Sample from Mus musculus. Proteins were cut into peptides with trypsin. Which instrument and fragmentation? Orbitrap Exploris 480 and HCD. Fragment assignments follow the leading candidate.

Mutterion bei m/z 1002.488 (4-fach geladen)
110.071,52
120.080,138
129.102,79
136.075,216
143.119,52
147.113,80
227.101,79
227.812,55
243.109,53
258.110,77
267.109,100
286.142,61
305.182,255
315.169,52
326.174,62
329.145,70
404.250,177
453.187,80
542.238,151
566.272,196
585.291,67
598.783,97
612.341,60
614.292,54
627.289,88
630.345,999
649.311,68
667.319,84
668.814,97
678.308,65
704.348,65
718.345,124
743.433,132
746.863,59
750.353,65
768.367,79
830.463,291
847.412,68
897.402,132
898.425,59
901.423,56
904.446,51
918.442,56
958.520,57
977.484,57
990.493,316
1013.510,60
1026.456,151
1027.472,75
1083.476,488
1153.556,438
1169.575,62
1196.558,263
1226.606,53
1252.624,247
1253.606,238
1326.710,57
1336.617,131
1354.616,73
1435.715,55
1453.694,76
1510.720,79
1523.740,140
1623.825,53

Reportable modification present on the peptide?
Yes - carbamidomethylation on C29.

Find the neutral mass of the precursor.
Subtract 1.00728 from the m/z and multiply the result by 4: 4005.923 Da.

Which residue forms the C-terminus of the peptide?
Residue: lysine (K).

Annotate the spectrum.
147.11 [y1], 305.18 [y3], 404.25 [y4], 630.35 [y6], 743.43 [y7], 830.46 [y8], 990.49 [y9], 1153.56 [y10], 1252.62 [y11], 1523.74 [y14], 267.11 [b2], 453.19 [b3], 566.27 [b4], 667.32 [b5], 768.37 [b6], 897.40 [b7], 1026.46 [b8], 1083.48 [b9], 542.24 [b9++], 1196.56 [b10], 598.78 [b10++], 627.29 [b11++], 1354.62 [b12], 1453.69 [b13], 1510.72 [b14], 129.10 [y1-H2O], 612.34 [y6-H2O], 649.31 [b5-H2O], 750.35 [b6-H2O], 1336.62 [b12-H2O], 668.81 [b12-H2O++], 718.35 [b13-H2O++], 746.86 [b14-H2O++], 227.10 [int PE], 258.11 [int QE], 286.14 [int LGD], 315.17 [int ISN], 326.17 [int PEV], 329.15 [int AQE], 110.07 [imm H], 120.08 [imm F], 136.08 [imm Y]

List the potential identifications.
HEWITTEEGIGTVGISNFAQEALGDVVYC(cam)SLPEVGTK
P(correct): 0.99

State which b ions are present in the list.
b2, b3, b4, b5, b6, b7, b8, b9, b10, b11, b12, b13 and b14.

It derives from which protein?
Glycine cleavage system H protein, mitochondrial (Gcsh, Q91WK5), residues 54 to 90.

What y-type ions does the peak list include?
y1, y3, y4, y6, y7, y8, y9, y10, y11 and y14.

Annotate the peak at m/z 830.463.
Identity of m/z 830.463: y8 - the last 8 residues (SLPEVGTK), charge 1+.